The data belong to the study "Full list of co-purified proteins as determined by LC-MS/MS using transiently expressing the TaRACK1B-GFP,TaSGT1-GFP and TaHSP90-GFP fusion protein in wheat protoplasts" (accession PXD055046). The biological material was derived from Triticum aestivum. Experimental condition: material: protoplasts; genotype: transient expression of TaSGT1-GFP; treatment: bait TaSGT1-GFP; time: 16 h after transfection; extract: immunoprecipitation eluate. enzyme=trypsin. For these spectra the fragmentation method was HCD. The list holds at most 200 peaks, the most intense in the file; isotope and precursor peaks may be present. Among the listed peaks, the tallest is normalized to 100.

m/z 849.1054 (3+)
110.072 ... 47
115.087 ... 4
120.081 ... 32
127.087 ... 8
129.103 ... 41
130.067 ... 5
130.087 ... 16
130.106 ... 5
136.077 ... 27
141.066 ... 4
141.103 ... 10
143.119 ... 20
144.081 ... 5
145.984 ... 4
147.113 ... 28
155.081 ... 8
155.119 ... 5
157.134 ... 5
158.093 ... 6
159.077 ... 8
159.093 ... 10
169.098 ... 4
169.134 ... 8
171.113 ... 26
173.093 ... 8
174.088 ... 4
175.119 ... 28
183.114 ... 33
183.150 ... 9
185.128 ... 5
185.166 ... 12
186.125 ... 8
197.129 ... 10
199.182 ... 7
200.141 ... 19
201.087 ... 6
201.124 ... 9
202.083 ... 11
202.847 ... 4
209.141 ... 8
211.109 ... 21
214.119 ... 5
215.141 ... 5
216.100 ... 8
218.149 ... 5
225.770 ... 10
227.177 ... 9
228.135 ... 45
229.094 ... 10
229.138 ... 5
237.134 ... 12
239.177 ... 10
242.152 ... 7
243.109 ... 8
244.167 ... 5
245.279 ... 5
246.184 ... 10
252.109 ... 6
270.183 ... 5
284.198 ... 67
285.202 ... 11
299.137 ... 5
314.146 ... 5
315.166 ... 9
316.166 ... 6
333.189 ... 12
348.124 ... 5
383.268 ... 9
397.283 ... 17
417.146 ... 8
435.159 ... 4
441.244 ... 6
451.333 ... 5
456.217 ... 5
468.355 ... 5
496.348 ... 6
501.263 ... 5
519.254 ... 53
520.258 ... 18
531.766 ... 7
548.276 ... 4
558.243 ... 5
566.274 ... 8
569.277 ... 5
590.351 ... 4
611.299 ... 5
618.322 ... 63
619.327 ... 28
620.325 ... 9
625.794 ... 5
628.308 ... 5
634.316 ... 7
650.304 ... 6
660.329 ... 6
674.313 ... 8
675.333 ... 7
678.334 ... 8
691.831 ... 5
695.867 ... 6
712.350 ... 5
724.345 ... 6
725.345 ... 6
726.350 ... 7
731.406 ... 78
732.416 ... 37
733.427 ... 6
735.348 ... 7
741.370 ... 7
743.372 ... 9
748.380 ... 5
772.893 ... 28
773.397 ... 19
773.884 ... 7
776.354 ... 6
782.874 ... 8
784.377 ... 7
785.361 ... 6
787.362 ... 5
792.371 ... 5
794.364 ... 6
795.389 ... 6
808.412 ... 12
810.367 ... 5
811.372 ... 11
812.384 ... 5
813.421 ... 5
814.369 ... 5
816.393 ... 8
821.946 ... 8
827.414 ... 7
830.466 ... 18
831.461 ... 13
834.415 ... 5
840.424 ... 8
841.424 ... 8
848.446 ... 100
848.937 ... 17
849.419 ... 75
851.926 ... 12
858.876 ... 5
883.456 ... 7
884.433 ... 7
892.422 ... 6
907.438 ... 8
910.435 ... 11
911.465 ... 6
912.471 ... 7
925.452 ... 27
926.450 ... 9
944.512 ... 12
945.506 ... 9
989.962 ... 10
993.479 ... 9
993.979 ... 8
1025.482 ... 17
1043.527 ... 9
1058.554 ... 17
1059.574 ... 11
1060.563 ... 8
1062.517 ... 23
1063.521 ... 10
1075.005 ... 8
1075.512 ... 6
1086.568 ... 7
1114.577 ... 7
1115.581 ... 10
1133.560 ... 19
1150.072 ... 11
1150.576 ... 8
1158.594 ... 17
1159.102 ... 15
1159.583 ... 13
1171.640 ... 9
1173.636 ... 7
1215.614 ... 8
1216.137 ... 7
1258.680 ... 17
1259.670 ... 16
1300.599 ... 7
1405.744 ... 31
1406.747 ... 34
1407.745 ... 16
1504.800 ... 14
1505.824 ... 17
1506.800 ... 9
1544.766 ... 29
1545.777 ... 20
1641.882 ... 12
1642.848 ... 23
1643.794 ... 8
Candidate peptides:
1. GLLLVAEM[+15.9949]SAPSNLAHGDYTTAAVK (0.99)
Mods: oxidation on M8 | Elemental formula: C111H181N29O37S | Theoretical neutral mass: 2544.2894 Da | Explained intensity: 27% | Bond coverage: 14 of 24 | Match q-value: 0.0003 | Species: Triticum aestivum | Measured neutral mass: 2544.294 Da
Explained peaks:
147.11: y1
246.18: y2
590.35: y6
925.45: y9
1062.52: y10
531.77: y10 2+
1133.56: y11
1544.77: y15
772.89: y15 2+
808.41: y16 2+
851.93: y17 2+
989.96: y19 2+
1025.48: y20 2+
1075.01: y21 2+
171.11: b2
284.20: b3
397.28: b4
496.35: b5
129.10: y1-H2O
130.09: y1-NH3
907.44: y9-H2O
993.48: y20-CH4SO 2+
912.47: b9-H2O
143.12: a2
468.36: a5
242.15: internal-AAV
299.14: internal-PSN
315.17: internal-SNL
348.12: internal-AEM[+15.9949]
110.07: imm H
136.08: imm Y
130.11: y1-H2O 13C
285.20: b3 13C
773.40: y15 2+ 13C
926.45: y9 13C
993.98: y20-CH4SO 2+ 13C
1063.52: y10 13C
1075.51: y21 2+ 13C
1545.78: y15 13C